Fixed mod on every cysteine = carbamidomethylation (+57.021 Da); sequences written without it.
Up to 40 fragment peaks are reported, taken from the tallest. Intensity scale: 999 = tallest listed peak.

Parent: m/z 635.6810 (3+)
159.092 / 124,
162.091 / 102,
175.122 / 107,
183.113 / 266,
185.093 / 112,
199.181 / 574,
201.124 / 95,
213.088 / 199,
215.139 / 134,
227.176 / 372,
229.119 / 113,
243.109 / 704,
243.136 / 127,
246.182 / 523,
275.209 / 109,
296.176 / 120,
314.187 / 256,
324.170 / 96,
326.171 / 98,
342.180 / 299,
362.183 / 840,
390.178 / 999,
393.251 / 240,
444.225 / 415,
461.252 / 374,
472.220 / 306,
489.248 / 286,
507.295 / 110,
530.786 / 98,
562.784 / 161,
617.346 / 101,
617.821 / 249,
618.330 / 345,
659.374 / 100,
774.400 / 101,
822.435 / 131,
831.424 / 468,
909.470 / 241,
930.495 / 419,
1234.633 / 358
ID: LLLETTPDISGFLDDKK
Confidence: 90%
Also possible: -
Modifications: none; Precursor error: +3.6 ppm; Bond coverage: 5 of 16; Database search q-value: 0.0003; Measured neutral mass: 1904.021 Da; Order not shown by the fragments: L3-T6, P7-I9, G11-D15
Interpreted peaks:
199.181  a2+
227.176  b2+
275.209  y2+
326.171  PDI internal
617.821  y11++
822.435  y7+
831.424  y15-NH3++
909.470  y8+
1234.633  y11+

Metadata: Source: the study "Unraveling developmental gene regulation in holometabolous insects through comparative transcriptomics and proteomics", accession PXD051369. In terms of species, the sample is from Bombyx mori. Experimental condition: material: whole animal; time: pupa, day 3 post-pupation; stage: pupa. Proteolytic enzyme: trypsin. Fragment spectra were generated by HCD and measured on Orbitrap Exploris 480.